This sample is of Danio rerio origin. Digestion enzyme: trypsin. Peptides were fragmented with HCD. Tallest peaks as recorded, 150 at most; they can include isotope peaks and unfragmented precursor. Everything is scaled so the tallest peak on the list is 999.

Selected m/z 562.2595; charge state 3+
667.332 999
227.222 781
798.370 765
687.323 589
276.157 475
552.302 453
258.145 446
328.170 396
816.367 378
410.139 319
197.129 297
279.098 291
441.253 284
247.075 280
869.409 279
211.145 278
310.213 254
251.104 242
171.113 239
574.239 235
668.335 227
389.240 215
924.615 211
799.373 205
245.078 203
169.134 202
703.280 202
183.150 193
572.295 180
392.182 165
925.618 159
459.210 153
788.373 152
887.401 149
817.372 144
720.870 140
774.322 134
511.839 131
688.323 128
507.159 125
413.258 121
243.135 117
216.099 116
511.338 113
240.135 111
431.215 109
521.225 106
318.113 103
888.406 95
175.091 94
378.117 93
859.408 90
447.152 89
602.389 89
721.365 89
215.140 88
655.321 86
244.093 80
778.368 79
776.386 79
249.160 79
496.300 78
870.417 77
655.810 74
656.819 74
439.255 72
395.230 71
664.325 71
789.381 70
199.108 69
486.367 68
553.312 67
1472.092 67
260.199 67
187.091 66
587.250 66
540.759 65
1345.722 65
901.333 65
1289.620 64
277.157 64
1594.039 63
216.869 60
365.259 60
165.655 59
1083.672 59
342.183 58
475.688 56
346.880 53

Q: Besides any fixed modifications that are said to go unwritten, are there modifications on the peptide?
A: No.

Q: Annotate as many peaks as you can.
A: 276.157 -> y2 +EK, 389.240 -> y3 +L, 552.302 -> y4 +Y, 667.332 -> y5 +D, 798.370 -> y6 +M, 869.409 -> y7 +A, 211.145 -> b2 +LP, 310.213 -> b3 +V, 441.253 -> b4 +M, 572.295 -> b5 +M, 687.323 -> b6 +D, 816.367 -> b7 +E, 887.401 -> b8 +A, 258.145 -> y2-H2O, 183.150 -> a2, 413.258 -> a4, 788.373 -> a7, 859.408 -> a8, 169.134 -> PV-CO internal, 197.129 -> PV internal, 215.140 -> LE-CO internal, 243.135 -> LE internal, 245.078 -> DE internal, 247.075 -> MD internal, 249.160 -> YL-CO internal, 251.104 -> DY-CO internal, 277.157 -> YL internal, 279.098 -> DY internal, 318.113 -> AMD internal, 328.170 -> PVM internal, 378.117 -> MMD internal, 392.182 -> DYL internal, 410.139 -> MDY internal, 447.152 -> MDEA internal, 459.210 -> PVMM internal, 507.159 -> MMDE internal, 521.225 -> DYLE internal, 574.239 -> PVMMD internal, 703.280 -> PVMMDE internal, 668.335 -> y5 iso1, 688.323 -> b6 iso1, 789.381 -> a7 iso1, 799.373 -> y6 iso1, 817.372 -> b7 iso1, 870.417 -> y7 iso1, 888.406 -> b8 iso1

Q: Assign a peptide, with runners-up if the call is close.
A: LPVMMDEAMDYLEK - 0.98

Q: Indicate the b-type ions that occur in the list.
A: b2, b3, b4, b5, b6, b7 and b8.

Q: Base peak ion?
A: m/z 667.332 is labelled y5, which refers to the last 5 residues (DYLEK), charge 1+.

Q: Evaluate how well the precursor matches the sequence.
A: Computed m/z 562.2592, giving +0.5 ppm error.